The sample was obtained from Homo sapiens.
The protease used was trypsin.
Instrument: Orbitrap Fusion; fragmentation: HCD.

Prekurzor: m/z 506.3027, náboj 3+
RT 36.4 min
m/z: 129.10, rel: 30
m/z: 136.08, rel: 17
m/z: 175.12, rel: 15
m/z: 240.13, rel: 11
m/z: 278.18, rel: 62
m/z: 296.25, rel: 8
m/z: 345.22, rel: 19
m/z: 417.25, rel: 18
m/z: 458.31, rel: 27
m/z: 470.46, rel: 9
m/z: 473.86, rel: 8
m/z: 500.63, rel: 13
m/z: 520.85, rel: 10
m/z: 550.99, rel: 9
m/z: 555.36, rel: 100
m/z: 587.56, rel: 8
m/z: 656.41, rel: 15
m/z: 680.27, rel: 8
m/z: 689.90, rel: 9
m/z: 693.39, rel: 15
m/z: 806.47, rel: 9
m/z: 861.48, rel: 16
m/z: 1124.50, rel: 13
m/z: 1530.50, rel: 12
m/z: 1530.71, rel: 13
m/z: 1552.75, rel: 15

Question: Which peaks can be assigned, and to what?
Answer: [(175.12, "y1"), (240.13, "b2"), (278.18, "y5++"), (345.22, "y3"), (458.31, "y4"), (555.36, "y5"), (656.41, "y6"), (693.39, "b6"), (861.48, "b8")]

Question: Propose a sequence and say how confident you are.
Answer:
- (pyro)-QKPKVEPATPLAVR, probability 90%

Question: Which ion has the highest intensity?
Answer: At m/z 555.36: y5, corresponding to the last 5 residues (PLAVR), charge 1+.

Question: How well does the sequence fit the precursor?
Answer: The calculated m/z is 506.2997, so the error is +5.9 ppm.